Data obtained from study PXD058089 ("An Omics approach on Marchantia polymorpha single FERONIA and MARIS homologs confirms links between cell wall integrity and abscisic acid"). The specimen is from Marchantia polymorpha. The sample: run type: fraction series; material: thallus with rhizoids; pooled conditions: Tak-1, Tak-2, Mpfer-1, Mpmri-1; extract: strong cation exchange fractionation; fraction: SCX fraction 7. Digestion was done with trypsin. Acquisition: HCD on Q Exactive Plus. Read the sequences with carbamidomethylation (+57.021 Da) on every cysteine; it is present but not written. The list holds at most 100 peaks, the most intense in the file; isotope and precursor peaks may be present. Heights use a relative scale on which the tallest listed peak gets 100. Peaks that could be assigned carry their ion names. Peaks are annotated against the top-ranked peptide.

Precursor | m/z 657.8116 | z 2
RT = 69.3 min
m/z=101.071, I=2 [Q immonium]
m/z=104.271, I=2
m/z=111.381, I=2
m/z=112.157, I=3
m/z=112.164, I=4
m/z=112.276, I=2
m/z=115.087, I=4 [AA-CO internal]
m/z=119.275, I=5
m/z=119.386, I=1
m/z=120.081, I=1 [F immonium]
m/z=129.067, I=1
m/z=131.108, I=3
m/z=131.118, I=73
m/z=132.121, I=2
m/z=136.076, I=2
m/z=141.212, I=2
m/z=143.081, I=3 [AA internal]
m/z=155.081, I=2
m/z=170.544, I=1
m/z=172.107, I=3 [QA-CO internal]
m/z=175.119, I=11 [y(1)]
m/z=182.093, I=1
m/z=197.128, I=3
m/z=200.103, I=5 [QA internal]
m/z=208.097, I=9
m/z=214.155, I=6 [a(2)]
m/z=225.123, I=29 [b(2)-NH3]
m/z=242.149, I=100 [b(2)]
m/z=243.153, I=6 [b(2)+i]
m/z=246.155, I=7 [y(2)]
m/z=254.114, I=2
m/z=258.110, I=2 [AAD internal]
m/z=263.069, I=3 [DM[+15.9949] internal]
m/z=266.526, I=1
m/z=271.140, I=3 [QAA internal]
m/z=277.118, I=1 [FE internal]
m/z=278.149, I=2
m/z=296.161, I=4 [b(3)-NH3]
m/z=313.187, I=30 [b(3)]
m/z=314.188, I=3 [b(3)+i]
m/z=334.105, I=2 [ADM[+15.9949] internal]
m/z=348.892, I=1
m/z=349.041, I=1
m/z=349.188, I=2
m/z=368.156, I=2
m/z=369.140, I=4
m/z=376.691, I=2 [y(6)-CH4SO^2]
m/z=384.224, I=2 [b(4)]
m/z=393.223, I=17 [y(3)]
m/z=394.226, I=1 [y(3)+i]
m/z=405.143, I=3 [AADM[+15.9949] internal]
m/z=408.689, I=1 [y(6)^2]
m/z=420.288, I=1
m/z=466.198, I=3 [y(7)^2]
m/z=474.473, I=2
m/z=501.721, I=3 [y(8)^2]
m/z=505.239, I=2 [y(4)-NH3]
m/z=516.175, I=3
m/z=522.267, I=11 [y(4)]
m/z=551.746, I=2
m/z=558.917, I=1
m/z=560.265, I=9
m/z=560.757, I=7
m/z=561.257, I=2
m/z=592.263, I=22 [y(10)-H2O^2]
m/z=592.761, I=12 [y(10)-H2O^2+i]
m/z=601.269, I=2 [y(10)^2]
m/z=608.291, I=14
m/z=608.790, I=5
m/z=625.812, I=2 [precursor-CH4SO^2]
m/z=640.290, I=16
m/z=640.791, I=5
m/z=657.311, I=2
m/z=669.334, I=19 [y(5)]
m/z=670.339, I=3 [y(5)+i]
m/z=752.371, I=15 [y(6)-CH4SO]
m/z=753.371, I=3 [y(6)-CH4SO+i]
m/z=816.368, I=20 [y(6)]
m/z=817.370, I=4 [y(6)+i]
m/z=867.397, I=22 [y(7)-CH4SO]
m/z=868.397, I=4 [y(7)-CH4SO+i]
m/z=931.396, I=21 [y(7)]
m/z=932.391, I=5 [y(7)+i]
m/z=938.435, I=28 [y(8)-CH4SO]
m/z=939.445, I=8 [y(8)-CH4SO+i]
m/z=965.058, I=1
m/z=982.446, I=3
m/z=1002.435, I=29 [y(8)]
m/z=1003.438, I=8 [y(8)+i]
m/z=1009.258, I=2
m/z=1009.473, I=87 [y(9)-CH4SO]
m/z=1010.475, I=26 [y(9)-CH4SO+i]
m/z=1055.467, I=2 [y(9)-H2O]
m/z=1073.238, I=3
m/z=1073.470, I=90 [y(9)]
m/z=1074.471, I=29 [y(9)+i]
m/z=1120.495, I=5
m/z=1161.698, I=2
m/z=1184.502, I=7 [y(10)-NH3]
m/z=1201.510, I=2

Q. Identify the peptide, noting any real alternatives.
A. LQAADM[+15.9949]FEFAR
Reliability: confident, 99%

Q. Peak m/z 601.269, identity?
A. Identity of m/z 601.269: y(10)^2 - the last 10 residues (QAADMFEFAR), charge 2+.

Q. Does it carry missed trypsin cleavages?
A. No.

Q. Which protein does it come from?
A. Ferredoxin--nitrite reductase, chloroplastic (Mp_3g24720, A0AAF6B4F9), residues 438 to 448.

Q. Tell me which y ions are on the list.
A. y1, y2, y3, y4, y5, y6, y7, y8, y9 and y10.